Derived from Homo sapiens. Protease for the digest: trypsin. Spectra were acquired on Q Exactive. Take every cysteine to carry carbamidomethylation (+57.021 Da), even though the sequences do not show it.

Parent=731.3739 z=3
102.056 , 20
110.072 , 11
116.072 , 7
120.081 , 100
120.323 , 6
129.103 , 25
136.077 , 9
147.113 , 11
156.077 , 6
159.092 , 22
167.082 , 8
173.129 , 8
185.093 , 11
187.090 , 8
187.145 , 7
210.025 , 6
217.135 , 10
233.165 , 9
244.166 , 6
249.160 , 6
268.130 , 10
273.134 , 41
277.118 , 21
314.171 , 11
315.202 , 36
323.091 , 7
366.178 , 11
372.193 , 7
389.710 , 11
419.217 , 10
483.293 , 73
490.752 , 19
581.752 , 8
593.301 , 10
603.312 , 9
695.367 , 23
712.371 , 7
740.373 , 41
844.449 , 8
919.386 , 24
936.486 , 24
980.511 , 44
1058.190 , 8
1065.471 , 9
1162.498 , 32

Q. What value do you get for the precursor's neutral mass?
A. 2191.100 Da, where the mass equals 3 times (m/z − 1.00728).

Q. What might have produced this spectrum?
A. LDHINFPVFEPSTPDPAPAK (confidence 99%)

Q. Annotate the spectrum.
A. {"Imm-E": 102.056, "Imm-H": 110.072, "Imm-F": 120.081, "y1-H2O": 129.103, "y1": 147.113, "internal PS-H2O": 167.082, "internal PS": 185.093, "internal FE": 277.118, "y3": 315.202, "b3": 366.178, "y8-H2O(2+)": 389.710, "b7(2+)": 419.217, "y5": 483.293, "y10(2+)": 490.752, "b5": 593.301, "y7": 695.367, "b6": 740.373, "b8": 936.486, "y10": 980.511}

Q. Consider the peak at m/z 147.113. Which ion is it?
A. m/z 147.113 corresponds to y1, i.e. the last residue (K), charge 1+.

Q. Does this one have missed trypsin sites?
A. The peptide contains none.

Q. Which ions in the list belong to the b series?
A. b3, b5, b6, b7 and b8.